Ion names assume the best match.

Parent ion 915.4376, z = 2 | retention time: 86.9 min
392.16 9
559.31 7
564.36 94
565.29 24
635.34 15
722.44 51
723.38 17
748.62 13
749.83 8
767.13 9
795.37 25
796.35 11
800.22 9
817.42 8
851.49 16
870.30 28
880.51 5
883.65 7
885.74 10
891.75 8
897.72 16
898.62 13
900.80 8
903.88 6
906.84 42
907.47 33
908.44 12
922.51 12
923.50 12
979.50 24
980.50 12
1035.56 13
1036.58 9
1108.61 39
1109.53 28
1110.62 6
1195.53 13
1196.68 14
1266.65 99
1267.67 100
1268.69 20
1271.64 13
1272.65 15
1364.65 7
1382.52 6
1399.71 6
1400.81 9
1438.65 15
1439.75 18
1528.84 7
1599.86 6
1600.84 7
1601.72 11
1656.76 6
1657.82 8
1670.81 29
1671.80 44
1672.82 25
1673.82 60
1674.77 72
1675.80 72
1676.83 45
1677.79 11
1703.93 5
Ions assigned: y5 = 559.31, y6 = 722.44, y7 = 851.49, y8 = 922.51, y9 = 1035.56, y10 = 1195.53, y11 = 1266.65, y13 = 1438.65, b1 = 392.16, b3 = 564.36, b4 = 635.34, b5 = 795.37, b7 = 979.50, b8 = 1108.61, b9 = 1271.64, b10 = 1399.71, y12-NH3 = 1364.65, a6 = 880.51, prec-H2O 2+ = 906.84, b3 M+1 = 565.29, y6 M+1 = 723.38, b5 M+1 = 796.35, b7 M+1 = 980.50, y9 M+1 = 1036.58, b8 M+1 = 1109.53
Peptide matches:
#1 (tmtpro)-SGDAC(cam)IAEYQQAGR: 0.99
Modifications: a TMTpro tag on the N-terminus and carbamidomethylation on C5; Molecular formula: C69[13C]7H121N21[15N]2O27S; Error: -5.0 ppm; Explained intensity: 43%; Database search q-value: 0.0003; Source protein: Bifunctional ligase/repressor BirA (birA, P06709); Residues the ladder does not order: G2-D3, Q11-R14

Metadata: Sample origin: Homo sapiens. Sample details: strain: HEK293A; material: cells; extract: streptavidin pulldown of biotinylated proteins; multiplexed conditions: Galphaq(Q209L)-TurboID, Galphaq(wild type)-TurboID, TurboID-CaaX control. The peptides result from digestion with trypsin. Measured on Orbitrap Fusion (CID). Fragment tolerance: 0.5 m/z.